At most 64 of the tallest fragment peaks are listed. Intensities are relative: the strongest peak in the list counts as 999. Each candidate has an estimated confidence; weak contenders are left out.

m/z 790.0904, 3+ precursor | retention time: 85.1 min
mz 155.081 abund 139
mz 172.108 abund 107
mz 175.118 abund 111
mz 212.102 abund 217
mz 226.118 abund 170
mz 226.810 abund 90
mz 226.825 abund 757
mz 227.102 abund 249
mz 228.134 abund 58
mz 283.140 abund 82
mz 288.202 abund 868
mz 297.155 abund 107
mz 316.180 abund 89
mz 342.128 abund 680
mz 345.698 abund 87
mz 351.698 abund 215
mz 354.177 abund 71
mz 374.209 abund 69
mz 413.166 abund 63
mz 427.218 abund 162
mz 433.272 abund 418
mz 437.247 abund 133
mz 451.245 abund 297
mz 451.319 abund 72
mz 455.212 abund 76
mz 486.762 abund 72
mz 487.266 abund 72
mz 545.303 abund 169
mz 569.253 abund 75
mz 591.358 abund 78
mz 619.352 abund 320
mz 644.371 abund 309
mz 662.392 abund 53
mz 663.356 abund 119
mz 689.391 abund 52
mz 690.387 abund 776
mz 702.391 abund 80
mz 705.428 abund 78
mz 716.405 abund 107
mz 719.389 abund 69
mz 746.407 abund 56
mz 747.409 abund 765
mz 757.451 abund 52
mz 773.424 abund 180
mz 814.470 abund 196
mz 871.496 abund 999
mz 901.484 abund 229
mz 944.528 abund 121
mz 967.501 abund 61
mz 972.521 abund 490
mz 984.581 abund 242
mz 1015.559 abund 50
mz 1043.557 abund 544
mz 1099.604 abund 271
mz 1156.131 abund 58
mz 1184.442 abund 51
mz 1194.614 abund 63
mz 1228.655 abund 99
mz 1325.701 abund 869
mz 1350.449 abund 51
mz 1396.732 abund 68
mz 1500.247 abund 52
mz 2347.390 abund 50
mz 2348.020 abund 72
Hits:
1) [+304.2071]-QWAGPGAAPEDIGGIVAADLR (confident)
Monoisotopic mass: 2367.2507 Da
Share of listed intensity explained: 75%
Bond coverage: 17 of 20
Precursor neutral mass: 2367.249 Da
Peak labels: y9 (871.50); y13 (1325.70); y2 (288.20); b3 (690.39); b4 (747.41); int. PED (342.13); b8 (1043.56); b7 (972.52); b1 (433.27); b2 (619.35); y6 (644.37); y11 (1099.60); int. PE (227.10); y10 (984.58); b6 (901.48); int. GPG (212.10); y8 (814.47); int. AGP (226.12); y5 (545.30); int. GP (155.08); a7 (944.53); y13(2+) (663.36); y1 (175.12); int. PGAA (297.16); y12 (1228.66); int. AGPG (283.14); a2 (591.36); int. PEDI (455.21); int. PEDIGG (569.25); y14 (1396.73); int. APED (413.17); int. IGG (228.13); a3 (662.39); y7 (757.45); a8 (1015.56)

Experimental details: The protease used was trypsin. MS used: Orbitrap Fusion Lumos.